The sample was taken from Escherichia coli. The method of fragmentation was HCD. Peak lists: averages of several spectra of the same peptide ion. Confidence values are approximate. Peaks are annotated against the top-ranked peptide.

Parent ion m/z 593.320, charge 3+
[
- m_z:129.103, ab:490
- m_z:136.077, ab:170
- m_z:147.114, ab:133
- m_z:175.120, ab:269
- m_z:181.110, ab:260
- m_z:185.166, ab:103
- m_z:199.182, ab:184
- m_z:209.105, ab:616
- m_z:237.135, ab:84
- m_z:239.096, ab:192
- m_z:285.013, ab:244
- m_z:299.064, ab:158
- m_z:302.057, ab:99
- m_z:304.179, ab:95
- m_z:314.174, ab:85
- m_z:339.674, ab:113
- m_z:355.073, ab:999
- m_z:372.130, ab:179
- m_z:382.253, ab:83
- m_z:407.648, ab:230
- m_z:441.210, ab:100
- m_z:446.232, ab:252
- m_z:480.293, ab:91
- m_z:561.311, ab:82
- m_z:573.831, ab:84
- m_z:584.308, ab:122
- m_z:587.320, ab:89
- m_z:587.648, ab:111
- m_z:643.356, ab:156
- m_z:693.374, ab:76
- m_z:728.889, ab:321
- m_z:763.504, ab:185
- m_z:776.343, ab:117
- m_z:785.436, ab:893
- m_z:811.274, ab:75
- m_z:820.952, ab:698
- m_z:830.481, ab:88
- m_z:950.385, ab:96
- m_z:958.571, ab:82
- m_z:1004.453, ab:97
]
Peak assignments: y13^2 785.436, y14^2 820.952, b2 209.105, b13^2 728.889, y1 175.120, a2 181.110, prec-17^3 587.648, b3-18 304.179, prec-18^3 587.320, y11^2 693.374
Potential peptides:
1. HAIATGQRIEIEHFR (90%)
PTMs: none
Formula: C78H124N26O22
Explained intensity: 40%
Stretches of unproven order: I3-A4, T5-H13